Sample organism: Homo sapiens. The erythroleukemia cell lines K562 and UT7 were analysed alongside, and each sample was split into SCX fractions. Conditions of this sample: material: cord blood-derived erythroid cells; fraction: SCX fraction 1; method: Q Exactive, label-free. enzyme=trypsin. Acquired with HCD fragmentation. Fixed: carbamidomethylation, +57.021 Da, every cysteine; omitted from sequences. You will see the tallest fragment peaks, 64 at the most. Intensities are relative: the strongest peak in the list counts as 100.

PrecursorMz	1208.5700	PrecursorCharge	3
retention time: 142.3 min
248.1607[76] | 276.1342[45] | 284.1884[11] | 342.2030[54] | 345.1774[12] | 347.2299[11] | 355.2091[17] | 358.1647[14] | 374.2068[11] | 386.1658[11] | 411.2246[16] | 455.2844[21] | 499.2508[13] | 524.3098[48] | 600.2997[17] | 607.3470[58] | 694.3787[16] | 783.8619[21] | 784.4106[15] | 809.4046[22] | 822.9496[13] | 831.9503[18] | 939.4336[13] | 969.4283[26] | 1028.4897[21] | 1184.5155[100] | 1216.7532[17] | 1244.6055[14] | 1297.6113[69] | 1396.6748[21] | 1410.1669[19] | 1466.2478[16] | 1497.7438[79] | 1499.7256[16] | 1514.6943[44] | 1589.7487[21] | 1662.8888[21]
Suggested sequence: IIDLEEAEDEIEDIQQ[Deamidated]EITVLSQCDSPYVTK
How sure: long shot, 35%
Could also be: IIDLEEAEDEIEDIQ[Deamidated]QEITVLSQCDSPYVTK, long shot, 35%; IIDLEEAEDEIEDIQQEITVLSQCDSPYVTK via the M+1 peak, long shot, 25%
From protein: Serine/threonine-protein kinase 24 (STK24, Q9Y6E0)
Location: 66-96
Species: Homo sapiens
Precursor neutral mass: 3622.688 Da
Marked peaks (top candidate):
248.1607[76] = y_2 | 276.1342[45] = none | 284.1884[11] = none | 342.2030[54] = b_3 | 345.1774[12] = none | 347.2299[11] = y_3 | 355.2091[17] = none | 358.1647[14] = internal DLE | 374.2068[11] = none | 386.1658[11] = none | 411.2246[16] = none | 455.2844[21] = b_4 | 499.2508[13] = none | 524.3098[48] = none | 600.2997[17] = none | 607.3470[58] = y_5 | 694.3787[16] = y_6 | 783.8619[21] = none | 784.4106[15] = b_7 | 809.4046[22] = y_7 | 822.9496[13] = none | 831.9503[18] = none | 939.4336[13] = none | 969.4283[26] = y_8 | 1028.4897[21] = b_9 | 1184.5155[100] = none | 1216.7532[17] = none | 1244.6055[14] = none | 1297.6113[69] = y_11 | 1396.6748[21] = y_12 | 1410.1669[19] = none | 1466.2478[16] = none | 1497.7438[79] = none | 1499.7256[16] = none | 1514.6943[44] = none | 1589.7487[21] = none | 1662.8888[21] = none